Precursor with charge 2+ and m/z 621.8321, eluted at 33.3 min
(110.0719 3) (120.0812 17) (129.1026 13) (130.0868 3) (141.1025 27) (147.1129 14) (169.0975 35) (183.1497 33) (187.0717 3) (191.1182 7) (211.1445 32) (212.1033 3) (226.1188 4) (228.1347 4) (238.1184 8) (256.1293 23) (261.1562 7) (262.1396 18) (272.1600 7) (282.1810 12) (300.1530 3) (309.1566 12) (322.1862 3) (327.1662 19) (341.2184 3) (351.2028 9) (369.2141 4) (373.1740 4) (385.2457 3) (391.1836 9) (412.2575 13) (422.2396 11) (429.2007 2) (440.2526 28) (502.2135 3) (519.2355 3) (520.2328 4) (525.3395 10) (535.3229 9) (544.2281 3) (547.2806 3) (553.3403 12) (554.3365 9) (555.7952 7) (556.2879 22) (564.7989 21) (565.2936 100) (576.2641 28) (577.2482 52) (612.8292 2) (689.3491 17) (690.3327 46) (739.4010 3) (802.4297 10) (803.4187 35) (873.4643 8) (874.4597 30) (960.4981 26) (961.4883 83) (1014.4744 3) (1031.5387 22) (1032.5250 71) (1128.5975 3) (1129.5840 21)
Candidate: LPASALLGEEN[Deamidated]K 99%
Modifications: deamidation on N11; Molecular formula: C54H91N13O20; Theoretical neutral mass: 1241.6503 Da; Mass error: -0.6 ppm; Backbone bonds with an ion: 11 of 11; Source protein: Long-chain specific acyl-CoA dehydrogenase, mitochondrial (ACADL, P28330); Residues: 268-279; Neutral mass: 1241.650 Da
Fragment ions:
129.10 → y1-H2O
130.09 → y1-NH3
141.10 → int PA-CO
147.11 → y1
169.10 → int PA
183.15 → a2
187.07 → int GE
211.14 → b2
238.12 → int PAS-H2O
256.13 → int PAS
262.14 → y2
272.16 → int SAL
282.18 → b3
327.17 → int PASA
341.22 → a4
351.20 → b4-H2O
369.21 → b4
373.17 → y3-H2O
385.25 → int SALL
391.18 → y3
412.26 → a5
422.24 → b5-H2O
429.20 → int LGEE
440.25 → b5
502.21 → y4-H2O
520.23 → y4
525.34 → a6
535.32 → b6-H2O
553.34 → b6
556.29 → y11-H2O++
565.29 → y11++
577.25 → y5
612.83 → precursor-H2O++
690.33 → y6
803.42 → y7
874.46 → y8
961.49 → y9
1032.53 → y10
1129.58 → y11

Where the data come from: Sampled organism(s): Homo sapiens. The proteins had been digested by trypsin. Fragmentation method: HCD.